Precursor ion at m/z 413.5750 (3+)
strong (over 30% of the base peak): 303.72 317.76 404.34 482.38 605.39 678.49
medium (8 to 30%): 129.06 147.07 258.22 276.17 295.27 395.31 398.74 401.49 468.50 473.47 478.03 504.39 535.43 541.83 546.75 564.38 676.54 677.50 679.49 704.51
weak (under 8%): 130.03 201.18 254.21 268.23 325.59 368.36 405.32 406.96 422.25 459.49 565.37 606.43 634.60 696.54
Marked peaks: y(1) = 147.07, y(2)-H2O = 258.22, y(2) = 276.17, b(5)^2+ = 317.76, b(6)^2+ = 368.36, b(3)-H2O = 404.34, b(3) = 422.25, b(8)-H2O^2+ = 473.47, y(8)^2+ = 478.03, b(8)^2+ = 482.38, y(4) = 504.39, b(4) = 535.43, y(9)^2+ = 541.83, b(9)^2+ = 546.75, y(5) = 605.39, y(5) 13C = 606.43, b(5) = 634.60, y(6) = 704.51
Best match: [+57.0215]-VKHLVTVEEK
ID confidence: very likely
Matched intensity: 56%; Protein's organism: Staphylococcus aureus; Stretches of unproven order: V7-E8

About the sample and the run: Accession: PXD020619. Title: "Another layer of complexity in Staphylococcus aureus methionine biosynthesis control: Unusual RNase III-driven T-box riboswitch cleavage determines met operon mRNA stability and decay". The sample was sourced from Staphylococcus aureus subsp. aureus str. Newman. Sample details: strain: Newman; material: cells; medium: chemically defined medium without methionine; treatment: methionine addition after methionine deprivation; dose: 10 mM methionine. Proteins were proteolysed with trypsin. Fragment masses are of low resolution, good to about 0.5 m/z.